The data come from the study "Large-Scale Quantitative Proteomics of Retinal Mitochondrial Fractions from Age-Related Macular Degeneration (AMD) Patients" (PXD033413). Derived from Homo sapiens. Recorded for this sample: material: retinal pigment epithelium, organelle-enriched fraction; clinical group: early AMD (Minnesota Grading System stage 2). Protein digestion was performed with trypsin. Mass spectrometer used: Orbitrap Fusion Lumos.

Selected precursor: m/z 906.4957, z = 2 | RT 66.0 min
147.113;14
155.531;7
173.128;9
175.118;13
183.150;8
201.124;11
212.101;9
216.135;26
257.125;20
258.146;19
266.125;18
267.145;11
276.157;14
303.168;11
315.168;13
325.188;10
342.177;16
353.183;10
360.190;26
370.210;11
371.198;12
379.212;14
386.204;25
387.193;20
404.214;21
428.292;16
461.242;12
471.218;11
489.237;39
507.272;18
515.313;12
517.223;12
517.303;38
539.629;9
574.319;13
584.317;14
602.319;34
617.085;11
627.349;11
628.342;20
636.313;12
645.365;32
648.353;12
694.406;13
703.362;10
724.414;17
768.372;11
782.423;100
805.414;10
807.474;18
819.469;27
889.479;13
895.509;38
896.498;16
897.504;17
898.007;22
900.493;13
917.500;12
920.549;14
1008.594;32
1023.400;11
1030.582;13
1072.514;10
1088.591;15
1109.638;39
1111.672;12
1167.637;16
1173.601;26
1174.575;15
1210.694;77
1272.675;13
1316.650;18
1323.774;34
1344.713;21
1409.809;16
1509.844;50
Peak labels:
y1 +K: 147.113
y2 +E: 276.157
y3 +Q: 404.214
y4 +L: 517.303
y5 +Q: 645.365
y6 +H: 782.423
y7 +I: 895.509
y8 +L: 1008.594
y9 +T: 1109.638
y10 +T: 1210.694
y11 +L: 1323.774
y13 +GE: 1509.844
y14^2 +K: 819.469
b3 +SSK: 303.168
b4 +G: 360.190
b5 +E: 489.237
b6 +L: 602.319
b7 +T: 703.362
b9 +TL: 917.500
b10 +I: 1030.582
b11 +H: 1167.637
b11^2: 584.317
b12^2 +Q: 648.353
y2-18: 258.146
y3-18: 386.204
y3-17: 387.193
y5-18: 627.349
y5-17: 628.342
b4-18: 342.177
b5-18: 471.218
b10-17^2: 507.272
a5: 461.242
a6: 574.319
precursor-18^2: 897.504
precursor-17^2: 898.007
internal SK: 216.135
internal HQ: 266.125
internal KGE: 315.168
internal LQE-18: 353.183
internal QLQ: 370.210
internal LQE: 371.198
internal IHQ: 379.212
Peptide call: SSKGELTTLIHQLQEK, confident, 99%
PTMs: none
Mass error: -1.1 ppm
Explained intensity: 69%
Bonds covered: 14 of 15
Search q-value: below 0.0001
Species: Homo sapiens
Precursor neutral mass: 1810.977 Da
Order not shown by the fragments: none